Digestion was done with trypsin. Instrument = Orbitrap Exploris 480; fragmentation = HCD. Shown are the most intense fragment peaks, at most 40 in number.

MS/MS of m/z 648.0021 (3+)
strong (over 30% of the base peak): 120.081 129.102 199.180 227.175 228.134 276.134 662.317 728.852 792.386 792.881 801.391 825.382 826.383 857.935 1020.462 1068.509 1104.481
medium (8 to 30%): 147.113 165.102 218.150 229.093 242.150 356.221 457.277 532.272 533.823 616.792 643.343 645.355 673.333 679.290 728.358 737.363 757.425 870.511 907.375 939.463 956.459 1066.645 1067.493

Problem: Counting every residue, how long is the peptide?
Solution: The peptide is 18 residues long.

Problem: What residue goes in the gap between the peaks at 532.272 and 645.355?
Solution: The separation is 113.083, consistent with leucine or isoleucine (L/I) at residue mass 113.084.

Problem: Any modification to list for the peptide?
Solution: No, none to report.

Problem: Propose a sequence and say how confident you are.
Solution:
* GGIIQQLKDDNDLNEAAK: firm, 99%

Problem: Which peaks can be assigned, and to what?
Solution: 129.102 y1-H2O, 147.113 y1, 199.180 internal II-CO, 218.150 y2, 227.175 internal II, 228.134 b3, 242.150 internal IQ, 532.272 y5, 616.792 y11++, 645.355 y6, 673.333 y12++, 728.358 y13-H2O++, 728.852 y13-NH3++, 737.363 y13++, 792.386 y14-H2O++, 792.881 y14-NH3++, 801.391 y14++, 857.935 y15++, 1104.481 y10